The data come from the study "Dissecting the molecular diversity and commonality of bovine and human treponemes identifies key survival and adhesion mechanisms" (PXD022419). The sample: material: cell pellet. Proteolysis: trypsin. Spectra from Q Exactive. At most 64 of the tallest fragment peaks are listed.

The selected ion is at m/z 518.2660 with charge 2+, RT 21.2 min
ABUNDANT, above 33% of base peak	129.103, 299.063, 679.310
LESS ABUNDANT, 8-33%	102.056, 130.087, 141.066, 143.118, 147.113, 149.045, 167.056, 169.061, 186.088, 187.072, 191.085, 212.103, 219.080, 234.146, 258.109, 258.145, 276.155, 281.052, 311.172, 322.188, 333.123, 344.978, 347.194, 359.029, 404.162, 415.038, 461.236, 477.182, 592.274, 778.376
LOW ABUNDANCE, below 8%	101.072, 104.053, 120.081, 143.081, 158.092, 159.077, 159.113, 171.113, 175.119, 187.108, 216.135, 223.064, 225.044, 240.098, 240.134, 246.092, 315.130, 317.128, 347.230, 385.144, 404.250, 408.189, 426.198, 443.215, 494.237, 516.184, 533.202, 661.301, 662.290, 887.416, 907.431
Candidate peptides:
  KLQGDGDFR (likely, 80%)
Fragment matches:
101.072  Q immonium
120.081  F immonium
158.092  y1-NH3
175.119  y1
322.188  y2
494.237  y4
907.431  y8
Likely also present: EGAVSMNAEK, charge 2, m/z 518.25; its peaks: y1 147.113, b2 187.072, b3 258.109, y2 276.155, y3 347.194, y4 461.236, y5 592.274, y6 679.310, y7 778.376